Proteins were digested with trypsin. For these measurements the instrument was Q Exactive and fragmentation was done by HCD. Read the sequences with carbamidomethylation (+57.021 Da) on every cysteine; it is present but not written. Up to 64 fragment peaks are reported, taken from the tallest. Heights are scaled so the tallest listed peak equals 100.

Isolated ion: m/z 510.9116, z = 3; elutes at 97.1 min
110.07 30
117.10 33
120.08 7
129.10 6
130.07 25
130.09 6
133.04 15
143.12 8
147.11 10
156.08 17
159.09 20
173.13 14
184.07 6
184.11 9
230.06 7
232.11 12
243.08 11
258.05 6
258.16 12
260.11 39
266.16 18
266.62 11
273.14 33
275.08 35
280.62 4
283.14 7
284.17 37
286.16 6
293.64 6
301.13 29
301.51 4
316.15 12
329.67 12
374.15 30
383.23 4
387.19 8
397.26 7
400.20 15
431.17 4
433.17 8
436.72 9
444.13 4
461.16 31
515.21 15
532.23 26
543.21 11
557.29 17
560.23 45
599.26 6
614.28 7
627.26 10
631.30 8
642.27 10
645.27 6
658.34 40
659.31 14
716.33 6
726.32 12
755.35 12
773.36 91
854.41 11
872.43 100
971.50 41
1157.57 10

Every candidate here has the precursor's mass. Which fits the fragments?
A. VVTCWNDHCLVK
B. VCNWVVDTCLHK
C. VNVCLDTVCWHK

B, that is, VCNWVVDTCLHK. Count of matched b and y ions: 2 for A, 16 for B and 4 for C.

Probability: 0.99
Marked peaks: Imm-H at 110.07; y1-H2O at 129.10; y1-NH3 at 130.09; Imm-C(cam) at 133.04; y1 at 147.11; Imm-W at 159.09; a2 at 232.11; WV-CO internal at 258.16; b2 at 260.11; y2-H2O at 266.16; NW-CO internal at 273.14; CN internal at 275.08; y2 at 284.17; WV internal at 286.16; NW internal at 301.13; y5^2 at 329.67; b3 at 374.15; y6^2 at 387.19; y3 at 397.26; NWV internal at 400.20; y7^2 at 436.72; CNW internal at 461.16; a4 at 532.23; b4-NH3 at 543.21; y4 at 557.29; b4 at 560.23; b5-NH3 at 642.27; y5 at 658.34; y11^2 at 716.33; y6-H2O at 755.35; y6 at 773.36; y7 at 872.43; y8 at 971.50; y9 at 1157.57